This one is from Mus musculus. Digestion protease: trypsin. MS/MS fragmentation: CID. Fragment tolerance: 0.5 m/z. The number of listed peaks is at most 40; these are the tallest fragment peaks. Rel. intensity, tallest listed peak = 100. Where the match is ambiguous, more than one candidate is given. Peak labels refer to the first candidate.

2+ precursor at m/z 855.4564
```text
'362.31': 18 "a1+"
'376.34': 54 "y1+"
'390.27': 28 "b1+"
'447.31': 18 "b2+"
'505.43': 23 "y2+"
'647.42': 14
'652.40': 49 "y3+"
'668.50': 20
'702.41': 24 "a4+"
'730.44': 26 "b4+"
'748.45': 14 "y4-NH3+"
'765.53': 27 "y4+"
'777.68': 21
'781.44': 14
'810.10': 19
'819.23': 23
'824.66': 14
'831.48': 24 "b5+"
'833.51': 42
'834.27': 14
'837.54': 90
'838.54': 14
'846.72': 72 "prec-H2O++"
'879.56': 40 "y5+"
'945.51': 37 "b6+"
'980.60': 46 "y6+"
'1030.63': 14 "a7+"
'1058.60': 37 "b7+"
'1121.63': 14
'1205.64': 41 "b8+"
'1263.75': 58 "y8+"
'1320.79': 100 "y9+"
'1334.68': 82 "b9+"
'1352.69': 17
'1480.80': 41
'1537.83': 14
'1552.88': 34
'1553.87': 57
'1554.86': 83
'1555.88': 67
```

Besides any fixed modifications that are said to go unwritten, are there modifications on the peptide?
Yes. Mods: a TMT 6/10/11-plex tag on the N-terminus, carbamidomethylation on C1 and a TMT 6/10/11-plex tag on K10.

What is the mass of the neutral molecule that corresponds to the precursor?
Mass (neutral) 1708.898 Da, computed as (m/z − 1.00728) × 2.

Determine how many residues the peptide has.
It has 10 residues.

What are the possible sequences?
1. [TMT6plex]-C[Carbamidomethyl]GPWTNLFEK[TMT6plex] (confidence 0.99)